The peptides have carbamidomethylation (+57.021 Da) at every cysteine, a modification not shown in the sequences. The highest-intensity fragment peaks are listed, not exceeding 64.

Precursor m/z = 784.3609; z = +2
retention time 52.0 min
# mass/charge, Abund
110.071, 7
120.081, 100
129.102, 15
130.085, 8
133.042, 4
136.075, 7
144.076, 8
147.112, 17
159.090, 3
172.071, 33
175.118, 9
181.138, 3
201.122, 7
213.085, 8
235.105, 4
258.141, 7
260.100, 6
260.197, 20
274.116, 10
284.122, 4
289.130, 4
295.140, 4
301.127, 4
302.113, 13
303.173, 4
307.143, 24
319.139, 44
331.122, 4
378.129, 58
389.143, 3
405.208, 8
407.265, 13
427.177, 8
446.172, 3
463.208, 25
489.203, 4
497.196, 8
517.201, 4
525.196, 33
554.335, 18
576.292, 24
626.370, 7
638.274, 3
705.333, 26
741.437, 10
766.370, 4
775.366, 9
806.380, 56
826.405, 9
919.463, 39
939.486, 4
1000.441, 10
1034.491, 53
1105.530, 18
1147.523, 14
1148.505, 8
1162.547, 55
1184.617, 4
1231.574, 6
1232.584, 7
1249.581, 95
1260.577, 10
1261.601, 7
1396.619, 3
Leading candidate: NGFSGADLTEICQR 0.99
Molecular formula: C64H102N20O24S; Species: Homo sapiens; Neutral mass: 1566.707 Da; Order not fixed by the main ion series: N1-G2, G5-A6
Peak labels:
120.08  imm. F
1249.58  y11
806.38  y6
1162.55  y10
1034.49  y8
319.14  b3
919.46  y7
172.07  b2
705.33  y5
463.21  y3
576.29  y4
302.11  b3-17
175.12  y1
144.08  a2
1232.58  y11-18 M+1
1231.57  y11-18
331.12  int(SGAD)
303.17  y2
235.11  int(FS)
517.20  b6-17
133.04  imm. C(cam)
301.13  b3-18
389.14  b4-17

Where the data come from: Sample origin: Homo sapiens. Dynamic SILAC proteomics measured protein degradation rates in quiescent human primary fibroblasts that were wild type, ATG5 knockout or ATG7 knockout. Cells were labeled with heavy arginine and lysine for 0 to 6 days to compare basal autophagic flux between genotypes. Method used for fragmentation: HCD.